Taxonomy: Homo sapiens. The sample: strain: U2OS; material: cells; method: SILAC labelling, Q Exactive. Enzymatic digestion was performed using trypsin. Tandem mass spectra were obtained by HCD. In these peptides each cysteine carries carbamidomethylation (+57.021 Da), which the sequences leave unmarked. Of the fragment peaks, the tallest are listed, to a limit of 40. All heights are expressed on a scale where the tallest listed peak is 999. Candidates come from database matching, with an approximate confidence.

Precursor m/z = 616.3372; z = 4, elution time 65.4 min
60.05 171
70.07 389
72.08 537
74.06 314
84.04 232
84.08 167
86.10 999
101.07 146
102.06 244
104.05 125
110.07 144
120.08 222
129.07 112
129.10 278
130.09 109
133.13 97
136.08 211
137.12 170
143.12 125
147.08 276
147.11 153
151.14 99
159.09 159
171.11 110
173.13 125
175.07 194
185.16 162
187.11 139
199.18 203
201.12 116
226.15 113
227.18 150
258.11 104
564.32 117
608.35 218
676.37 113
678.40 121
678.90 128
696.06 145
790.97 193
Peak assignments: 147.11: y1+, 74.06: y1++, 678.40: y11++, 790.97: y13++, 696.06: y18+++, 175.07: b2+, 129.10: y1-H2O+, 130.09: y1-NH3+, 187.11: y2-NH3+, 258.11: b3-H2O+, 60.05: a1+, 147.08: a2+, 226.15: internal PK, 70.07: imm(P), 72.08: imm(V), 84.08: imm(K-NH3), 86.10: imm(L/I), 104.05: imm(M), 110.07: imm(H), 120.08: imm(F), 136.08: imm(Y), 678.90: y11++ 13C
Shortlist:
1. SSTTSMTSVPKPLKFLRPHYGK: 60%
Precursor neutral mass: 2461.320 Da